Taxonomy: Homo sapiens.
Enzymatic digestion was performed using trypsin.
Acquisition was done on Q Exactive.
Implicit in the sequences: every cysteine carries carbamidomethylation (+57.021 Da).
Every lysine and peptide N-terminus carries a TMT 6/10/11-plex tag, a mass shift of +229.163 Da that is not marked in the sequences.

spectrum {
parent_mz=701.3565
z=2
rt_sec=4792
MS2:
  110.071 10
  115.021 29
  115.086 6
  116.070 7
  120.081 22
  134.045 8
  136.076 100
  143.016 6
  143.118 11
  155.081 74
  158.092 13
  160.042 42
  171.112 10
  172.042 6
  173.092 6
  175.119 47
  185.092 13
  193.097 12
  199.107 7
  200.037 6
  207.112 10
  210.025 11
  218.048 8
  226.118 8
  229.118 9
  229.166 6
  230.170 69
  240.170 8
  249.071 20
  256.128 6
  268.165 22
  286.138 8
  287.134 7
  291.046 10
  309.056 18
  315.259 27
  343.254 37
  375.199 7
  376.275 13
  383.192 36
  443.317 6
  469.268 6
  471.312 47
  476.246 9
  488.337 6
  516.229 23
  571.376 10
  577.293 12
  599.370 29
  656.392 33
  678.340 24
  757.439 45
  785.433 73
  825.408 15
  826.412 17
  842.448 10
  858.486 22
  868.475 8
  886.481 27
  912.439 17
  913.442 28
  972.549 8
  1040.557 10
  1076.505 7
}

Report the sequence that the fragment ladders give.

The precursor, m/z 701.3565 with charge state 2+, has neutral mass 1400.698 Da.

y series | from C-terminus | start H2O + H+ (19.018):
y1 134.045: +115.027 = D
y2 249.071: +115.026 = D
y? 516.229: +267.158 = a gap that this step does not resolve
Gap between the last y ion and the whole peptide (MH+): 885.48 = a gap that this step does not resolve

With a proton (1.007) as the starting point, the b ladder from the N-terminus reads:
b1 343.254: +342.247 = L/I with the terminal +229.16
b2 471.312: +128.058 = Q
b3 599.370: +128.058 = Q
b4 656.392: +57.022 = G
b5 785.433: +129.041 = E
b6 886.481: +101.048 = T
b8 1040.557: +154.076 = a gap that could be G + P
From: last b ion; to: whole peptide (MH+ - H2O); difference: 343.14 = a gap that this step does not resolve

b 1040.557 plus y 249.071 differs from the neutral mass plus two protons by 113.08 = L/I

From these steps alone: LQQGET(154.076 Da)LDD. L = Leu or Ile.

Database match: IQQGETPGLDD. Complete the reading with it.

The gap of 154.076 is PG, calculated 154.074.
Calculated mass 1400.699 Da; observed 1400.698 Da.

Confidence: 99%
Labelled peaks:
  134.045 y1
  249.071 y2
  516.229 y5
  343.254 b1
  471.312 b2
  599.370 b3
  656.392 b4
  785.433 b5
  886.481 b6
  1040.557 b8
  868.475 b6-H2O
  315.259 a1
  443.317 a2
  571.376 a3
  757.439 a5
  858.486 a6
  256.128 int TPG
  268.165 int PGL
  286.138 int GLD
  383.192 int PGLD
  230.170 tag ion